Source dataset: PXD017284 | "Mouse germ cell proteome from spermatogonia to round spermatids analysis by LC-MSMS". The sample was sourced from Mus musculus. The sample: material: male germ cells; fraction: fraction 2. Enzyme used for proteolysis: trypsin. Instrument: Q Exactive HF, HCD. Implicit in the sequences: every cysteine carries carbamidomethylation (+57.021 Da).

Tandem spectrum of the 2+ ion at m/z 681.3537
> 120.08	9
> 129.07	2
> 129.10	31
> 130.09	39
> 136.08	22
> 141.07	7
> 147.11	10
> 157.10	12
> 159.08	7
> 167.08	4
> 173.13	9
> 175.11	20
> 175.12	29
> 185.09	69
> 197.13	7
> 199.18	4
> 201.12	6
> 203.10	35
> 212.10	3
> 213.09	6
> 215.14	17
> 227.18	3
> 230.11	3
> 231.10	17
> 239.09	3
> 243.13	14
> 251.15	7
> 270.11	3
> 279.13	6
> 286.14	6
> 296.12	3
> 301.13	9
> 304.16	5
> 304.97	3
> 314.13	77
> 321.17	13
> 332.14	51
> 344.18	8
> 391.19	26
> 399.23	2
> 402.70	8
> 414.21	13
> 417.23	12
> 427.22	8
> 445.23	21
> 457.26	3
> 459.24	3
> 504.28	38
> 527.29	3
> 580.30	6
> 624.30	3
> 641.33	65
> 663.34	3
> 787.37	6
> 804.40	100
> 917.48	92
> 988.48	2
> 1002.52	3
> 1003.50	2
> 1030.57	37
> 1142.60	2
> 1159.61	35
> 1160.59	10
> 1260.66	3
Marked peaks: y2 +ER (304.16), y3 +S (391.19), y4 +L (504.28), y5 +H (641.33), y5²⁺ (321.17), y6 +Y (804.40), y6²⁺ (402.70), y7 +L (917.48), y7²⁺ (459.24), y8 +I (1030.57), y9 +E (1159.61), y10 +T (1260.66), b2 +TT (203.10), b3 +E (332.14), b4 +I (445.23), y5-NH3 (624.30), y6-NH3 (787.37), b2-H2O (185.09), b3-H2O (314.13), b4-H2O (427.22), a2 (175.11), a4 (417.23), internal LS-CO (173.13), internal IL-CO (199.18), internal LS (201.12), internal TE-H2O (213.09), internal EI-CO (215.14), internal IL (227.18), internal TE (231.10), internal EI (243.13), internal HL (251.15), internal YH (301.13), internal TEI (344.18), internal LYH (414.21), internal TEIL (457.26), internal ILYH (527.29), Y immonium (136.08)
Candidates, best first:
1) TTEILYHLSER - 99%
Modified residues: none
Chemical formula: C60H96N16O20
Backbone bonds with an ion: 9 of 10
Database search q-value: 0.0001
From protein: HAUS augmin-like complex subunit 1 (Haus1, Q8BHX1)
Residues: 33-43
Organism: Mus musculus
Order not fixed by the main ion series: E10-R11